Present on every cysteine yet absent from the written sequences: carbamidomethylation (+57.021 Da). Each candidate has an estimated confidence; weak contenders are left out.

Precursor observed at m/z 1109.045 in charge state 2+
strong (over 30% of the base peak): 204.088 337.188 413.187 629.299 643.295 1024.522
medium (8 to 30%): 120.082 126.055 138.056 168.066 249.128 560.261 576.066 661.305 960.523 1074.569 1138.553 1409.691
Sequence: (pyro)-QIGMFTFTGLNPAQVSFM(ox)TK
Confidence: 90%
Modified residues: cyclisation to pyroglutamate on the N-terminus and oxidation on M18 | Chemical formula: C101H153N23O29S2 | Monoisotopic mass: 2216.0646 Da | Residues the ladder does not order: Q1-M4, T8-L10, P12-V15, S16-K20
Ion assignments:
m/z 643.295: b6-H2O
m/z 413.187: b4
m/z 1024.522: y9
m/z 629.299: y5
m/z 1138.553: y10
m/z 661.305: b6
m/z 120.082: Imm-F
m/z 560.261: b5
m/z 1074.569: y10-CH4SO
m/z 1409.691: y13
m/z 960.523: y9-CH4SO

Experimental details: Biological source: Arabidopsis thaliana. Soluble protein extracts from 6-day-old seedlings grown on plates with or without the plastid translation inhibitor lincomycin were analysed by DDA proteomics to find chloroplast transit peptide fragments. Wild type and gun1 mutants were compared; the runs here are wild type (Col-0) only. Sample details: strain: Col-0; genotype: wild type; material: seedlings (cotyledons); treatment: lincomycin; time: 6 days after sowing; extract: soluble protein fraction. Cleaved with trypsin. Instrument | Q Exactive.